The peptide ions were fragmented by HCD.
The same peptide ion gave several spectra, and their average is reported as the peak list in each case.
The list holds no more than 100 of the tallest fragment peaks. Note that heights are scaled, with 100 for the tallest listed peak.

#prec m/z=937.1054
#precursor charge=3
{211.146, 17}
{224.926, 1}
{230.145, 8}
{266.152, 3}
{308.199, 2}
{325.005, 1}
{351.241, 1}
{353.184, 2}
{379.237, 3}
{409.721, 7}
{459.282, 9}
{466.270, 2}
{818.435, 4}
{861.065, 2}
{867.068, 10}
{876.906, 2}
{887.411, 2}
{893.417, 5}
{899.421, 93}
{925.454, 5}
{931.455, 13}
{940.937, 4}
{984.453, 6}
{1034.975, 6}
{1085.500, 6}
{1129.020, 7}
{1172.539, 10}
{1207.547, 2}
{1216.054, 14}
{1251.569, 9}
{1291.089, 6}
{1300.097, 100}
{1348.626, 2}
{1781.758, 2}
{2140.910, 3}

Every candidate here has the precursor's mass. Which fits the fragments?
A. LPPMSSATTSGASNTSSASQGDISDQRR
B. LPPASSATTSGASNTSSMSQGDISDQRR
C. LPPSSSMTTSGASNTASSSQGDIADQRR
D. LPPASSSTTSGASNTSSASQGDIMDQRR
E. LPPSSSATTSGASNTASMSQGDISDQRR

Final answer: D, LPPASSSTTSGASNTSSASQGDIMDQRR.

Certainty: very strong
Peak annotations: b2 at 211.15; y3++ at 230.15; int. PPA at 266.15; b3 at 308.20; a4 at 351.24; int. PPAS at 353.18; b4 at 379.24; y6++ at 409.72; y3 at 459.28; b5 at 466.27; y6 at 818.44; y26+++ at 867.07; y16++ at 876.91; y27+++ at 899.42; y18++ at 940.94; y19++ at 984.45; y20++ at 1034.98; y21++ at 1085.50; y22++ at 1129.02; y23++ at 1172.54; y24-NH3++ at 1207.55; y24++ at 1216.05; y25++ at 1251.57; y26-H2O++ at 1291.09; y26++ at 1300.10; y27++ at 1348.63